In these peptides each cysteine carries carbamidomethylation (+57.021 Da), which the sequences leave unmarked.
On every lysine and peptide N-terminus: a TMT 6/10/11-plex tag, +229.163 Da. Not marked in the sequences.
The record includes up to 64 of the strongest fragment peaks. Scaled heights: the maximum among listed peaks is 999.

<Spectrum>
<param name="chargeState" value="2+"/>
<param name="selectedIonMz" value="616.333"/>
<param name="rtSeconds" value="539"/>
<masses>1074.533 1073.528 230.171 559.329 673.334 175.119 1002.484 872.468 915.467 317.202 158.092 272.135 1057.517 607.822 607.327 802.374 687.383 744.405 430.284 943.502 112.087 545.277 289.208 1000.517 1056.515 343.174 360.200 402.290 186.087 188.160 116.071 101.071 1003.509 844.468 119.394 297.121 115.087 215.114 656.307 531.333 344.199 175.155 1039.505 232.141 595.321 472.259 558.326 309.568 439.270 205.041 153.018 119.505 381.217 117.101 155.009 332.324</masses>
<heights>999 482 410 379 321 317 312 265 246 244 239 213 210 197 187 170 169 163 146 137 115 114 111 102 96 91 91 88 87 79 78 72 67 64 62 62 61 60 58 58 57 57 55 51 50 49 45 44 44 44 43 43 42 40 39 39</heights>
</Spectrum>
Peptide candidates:
#1 SLEQGQAGGR [0.99]
Modifications: only the fixed ones; Molecular formula: C47[13C]4H87N16[15N]O18; Calculated monoisotopic mass: 1230.6520 Da; Matched intensity: 61%; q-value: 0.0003; Protein: Signal-induced proliferation-associated 1 (A0A8V0X346); Residues: 616-625; Protein's organism: Gallus gallus; Observed mass: 1230.651 Da
What each peak is:
* 101.071 = imm Q
* 112.087 = imm R-NH3
* 158.092 = y1-NH3
* 175.119 = y1
* 186.087 = int(QG)
* 215.114 = y2-NH3
* 230.171 = intact tag
* 232.141 = y2
* 272.135 = y3-NH3
* 289.208 = a1
* 317.202 = b1
* 343.174 = y4-NH3
* 360.200 = y4
* 402.290 = a2
* 430.284 = b2
* 531.333 = a3
* 545.277 = y6
* 559.329 = b3
* 607.327 = parent-H2O++
* 607.822 = parent-NH3++
* 656.307 = y7-NH3
* 673.334 = y7
* 687.383 = b4
* 744.405 = b5
* 802.374 = y8
* 844.468 = a6
* 872.468 = b6
* 915.467 = y9
* 943.502 = b7
* 1000.517 = b8

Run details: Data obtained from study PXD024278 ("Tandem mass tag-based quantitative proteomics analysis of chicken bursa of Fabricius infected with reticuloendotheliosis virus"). Sample: Gallus gallus. The proteins had been digested by trypsin. Instrument: Q Exactive Plus, HCD.